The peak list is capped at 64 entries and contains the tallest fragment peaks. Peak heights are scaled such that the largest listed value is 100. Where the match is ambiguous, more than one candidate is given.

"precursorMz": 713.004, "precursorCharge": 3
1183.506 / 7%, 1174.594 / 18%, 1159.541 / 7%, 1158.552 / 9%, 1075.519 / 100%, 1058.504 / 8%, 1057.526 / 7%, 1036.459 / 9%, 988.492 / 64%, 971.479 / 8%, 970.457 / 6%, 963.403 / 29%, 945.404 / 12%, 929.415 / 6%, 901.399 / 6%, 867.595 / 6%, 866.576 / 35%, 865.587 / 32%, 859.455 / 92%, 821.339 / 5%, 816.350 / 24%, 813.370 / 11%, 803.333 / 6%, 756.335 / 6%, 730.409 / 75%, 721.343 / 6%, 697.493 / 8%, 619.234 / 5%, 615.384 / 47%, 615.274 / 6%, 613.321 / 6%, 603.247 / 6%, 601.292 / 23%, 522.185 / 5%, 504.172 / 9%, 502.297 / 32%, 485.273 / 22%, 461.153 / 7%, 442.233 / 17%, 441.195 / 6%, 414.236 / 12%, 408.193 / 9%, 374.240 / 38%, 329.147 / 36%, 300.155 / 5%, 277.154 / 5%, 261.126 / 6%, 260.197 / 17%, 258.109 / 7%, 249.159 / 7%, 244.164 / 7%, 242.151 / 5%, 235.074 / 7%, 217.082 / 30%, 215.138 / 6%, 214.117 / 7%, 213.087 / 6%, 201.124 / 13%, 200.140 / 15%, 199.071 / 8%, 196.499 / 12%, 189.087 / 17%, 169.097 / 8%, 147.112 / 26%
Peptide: AAADISM[+15.9949]GTEVSEEDLQNIK
Certainty: 99%
Mods: oxidation on M7
Molecular formula: C87H145N23O37S
Calculated monoisotopic mass: 2135.9892 Da
Share of listed intensity explained: 72%
Source protein: Nucleolar protein 58 (SMACR_08272, A0A8S8ZKM5)
Measured neutral mass: 2135.990 Da
Order not shown by the fragments: S6-E10
Explained peaks:
- y1 +K, 147.112
- y2 +I, 260.197
- y3 +N, 374.240
- y4 +Q, 502.297
- y5 +L, 615.384
- y6 +D, 730.409
- y7 +E, 859.455
- y8 +E, 988.492
- y9 +S, 1075.519
- y10 +V, 1174.594
- b3 +AAA, 214.117
- b4 +D, 329.147
- b5 +I, 442.233
- b10, 963.403
- y4-NH3, 485.273
- y8-NH3, 971.479
- y9-H2O, 1057.526
- y9-NH3, 1058.504
- b9-H2O, 816.350
- b10-H2O, 945.404
- a5, 414.236
- internal-SE-CO, 189.087
- internal-SE-H2O, 199.071
- internal-IS, 201.124
- internal-SE, 217.082
- internal-SM[+15.9949], 235.074
- internal-LQ, 242.151
- internal-AAD, 258.109
- internal-ADI, 300.155
- internal-SEED, 461.153

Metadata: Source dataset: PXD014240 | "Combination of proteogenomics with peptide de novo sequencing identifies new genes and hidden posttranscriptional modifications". Material from Sordaria macrospora was analysed. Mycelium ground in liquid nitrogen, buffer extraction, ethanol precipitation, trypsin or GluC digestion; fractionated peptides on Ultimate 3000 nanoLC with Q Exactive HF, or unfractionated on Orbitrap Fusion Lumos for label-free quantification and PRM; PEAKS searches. Experimental condition: strain: R19027 (wild type); genotype: wild type; genome: PRJNA391581; material: mycelium; time: 7 days; medium: BMM liquid medium; method: trypsin digestion, pH 8. The proteins were cleaved with trypsin.